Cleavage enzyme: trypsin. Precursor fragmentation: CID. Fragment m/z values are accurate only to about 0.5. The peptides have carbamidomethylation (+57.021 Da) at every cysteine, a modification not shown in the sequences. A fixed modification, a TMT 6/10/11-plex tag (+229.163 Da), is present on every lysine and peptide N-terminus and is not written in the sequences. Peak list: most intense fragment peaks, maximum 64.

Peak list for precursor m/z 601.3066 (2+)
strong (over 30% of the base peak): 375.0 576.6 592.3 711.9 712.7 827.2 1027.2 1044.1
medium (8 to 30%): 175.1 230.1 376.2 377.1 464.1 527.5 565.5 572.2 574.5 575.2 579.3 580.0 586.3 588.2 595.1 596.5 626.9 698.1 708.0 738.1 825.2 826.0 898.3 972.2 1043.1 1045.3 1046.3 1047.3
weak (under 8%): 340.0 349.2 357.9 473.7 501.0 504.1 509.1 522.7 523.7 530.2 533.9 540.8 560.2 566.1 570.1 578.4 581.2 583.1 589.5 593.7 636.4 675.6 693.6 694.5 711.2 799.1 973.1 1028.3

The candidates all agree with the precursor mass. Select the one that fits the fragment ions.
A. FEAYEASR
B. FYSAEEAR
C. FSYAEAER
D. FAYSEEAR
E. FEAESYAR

The answer is C.

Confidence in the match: 99%
Peak annotations:
375.0	y3
504.1	y4
575.2	y5
738.1	y6
825.2	y7
377.1	b1
464.1	b2
698.1	b4
827.2	b5
898.3	b6
1027.2	b7
357.9	y3-NH3
349.2	a1
592.3	parent-H2O 2+
826.0	y7 13C
1028.3	b7 13C